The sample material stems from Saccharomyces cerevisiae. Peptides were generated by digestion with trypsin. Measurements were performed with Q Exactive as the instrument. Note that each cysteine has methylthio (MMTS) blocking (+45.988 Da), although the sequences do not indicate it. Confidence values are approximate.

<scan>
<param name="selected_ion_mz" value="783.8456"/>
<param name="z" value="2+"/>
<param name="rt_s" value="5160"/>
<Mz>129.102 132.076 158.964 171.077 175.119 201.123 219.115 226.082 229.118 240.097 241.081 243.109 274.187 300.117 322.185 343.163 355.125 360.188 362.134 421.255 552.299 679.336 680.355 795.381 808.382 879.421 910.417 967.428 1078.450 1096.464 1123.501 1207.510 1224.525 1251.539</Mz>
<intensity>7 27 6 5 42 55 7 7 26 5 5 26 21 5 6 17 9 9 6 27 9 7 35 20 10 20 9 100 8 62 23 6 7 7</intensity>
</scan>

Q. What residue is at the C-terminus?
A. R (arginine).

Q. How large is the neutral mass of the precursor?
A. 1565.677 Da [(m/z − 1.00728) × 2].

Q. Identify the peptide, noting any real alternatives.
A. {"DLNQEGDDQMFVR": "99%"}

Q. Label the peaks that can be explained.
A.
175.119 y1
274.187 y2
421.255 y3
552.299 y4
680.355 y5
795.381 y6
910.417 y7
967.428 y8
1096.464 y9
1224.525 y10
229.118 b2
343.163 b3
1078.450 y9-H2O
1207.510 y10-NH3
201.123 a2
243.109 NQ internal
Likely co-fragmented peptide: STEQDEAEDEIFR (2+), giving y2 322.185, y5 679.336, y6 808.382, y7 879.421, y10 1251.539